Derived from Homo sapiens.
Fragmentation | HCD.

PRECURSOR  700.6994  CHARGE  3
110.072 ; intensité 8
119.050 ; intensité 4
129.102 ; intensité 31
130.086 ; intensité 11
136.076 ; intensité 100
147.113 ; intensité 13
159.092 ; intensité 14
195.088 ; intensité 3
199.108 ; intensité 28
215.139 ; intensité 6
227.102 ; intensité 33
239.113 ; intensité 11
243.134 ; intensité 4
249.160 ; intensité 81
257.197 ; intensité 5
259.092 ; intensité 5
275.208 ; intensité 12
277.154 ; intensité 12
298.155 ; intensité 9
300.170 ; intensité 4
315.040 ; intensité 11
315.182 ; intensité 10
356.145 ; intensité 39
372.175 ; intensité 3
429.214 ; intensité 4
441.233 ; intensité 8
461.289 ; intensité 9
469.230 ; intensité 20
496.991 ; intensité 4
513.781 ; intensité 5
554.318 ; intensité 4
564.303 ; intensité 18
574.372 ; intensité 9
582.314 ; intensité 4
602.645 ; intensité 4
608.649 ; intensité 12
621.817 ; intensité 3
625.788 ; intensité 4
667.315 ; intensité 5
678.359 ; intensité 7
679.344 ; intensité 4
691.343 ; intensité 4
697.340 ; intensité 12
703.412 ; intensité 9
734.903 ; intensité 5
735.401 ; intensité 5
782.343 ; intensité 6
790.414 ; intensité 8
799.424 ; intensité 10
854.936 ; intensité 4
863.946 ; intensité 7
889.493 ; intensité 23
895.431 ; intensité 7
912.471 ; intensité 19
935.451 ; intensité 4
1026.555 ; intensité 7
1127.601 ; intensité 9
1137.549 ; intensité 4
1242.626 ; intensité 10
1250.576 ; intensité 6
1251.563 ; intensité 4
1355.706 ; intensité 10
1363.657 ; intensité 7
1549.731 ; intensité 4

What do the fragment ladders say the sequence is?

The precursor ion at m/z 700.6994 carries charge 3+, so its neutral mass is 2099.076 Da.

y ladder from the C-terminus, baseline water + proton = 19.018:
y1 147.113: +128.095 = K
y2 275.208: +128.095 = K
y3 461.289: +186.081 = W
y4 574.372: +113.083 = L/I
y5 703.412: +129.040 = E
y6 889.493: +186.081 = W
y7 1026.555: +137.062 = H
y8 1127.601: +101.046 = T
y9 1242.626: +115.025 = D
y10 1355.706: +113.080 = L/I
Final y -> MH+: 744.38 = a gap, left open

Combined: <gap 744.38>LDTHWELWKK. These steps give only the mass of each gap. Any L could be I.

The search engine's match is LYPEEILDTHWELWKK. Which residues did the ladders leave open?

LYPEEI weighs 744.369, for the gap of 744.38.
The peptide's calculated mass is 2099.073 Da.

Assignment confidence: very high
What each peak is: 110.07 imm. H; 129.10 y1-H2O; 130.09 y1-NH3; 136.08 imm. Y; 147.11 y1; 159.09 imm. W; 199.11 internal PE-CO; 215.14 internal EI-CO; 227.10 internal PE; 239.11 internal TH; 243.13 internal EI; 249.16 a2; 257.20 y2-H2O; 259.09 internal EE; 275.21 y2; 277.15 b2; 300.17 internal LW; 315.18 internal WK; 356.15 internal PEE; 372.18 internal EEI; 429.21 internal WEL; 461.29 y3; 469.23 internal PEEI; 513.78 y7++; 564.30 y8++; 574.37 y4; 582.31 internal PEEIL; 608.65 y14+++; 621.82 y9++; 678.36 y10++; 697.34 internal PEEILD; 703.41 y5; 734.90 y11++; 735.40 y11++ isotope; 790.41 y12-H2O++; 799.42 y12++; 854.94 y13-H2O++; 863.95 y13++; 889.49 y6; 912.47 y14++; 1026.56 y7; 1127.60 y8; 1242.63 y9; 1355.71 y10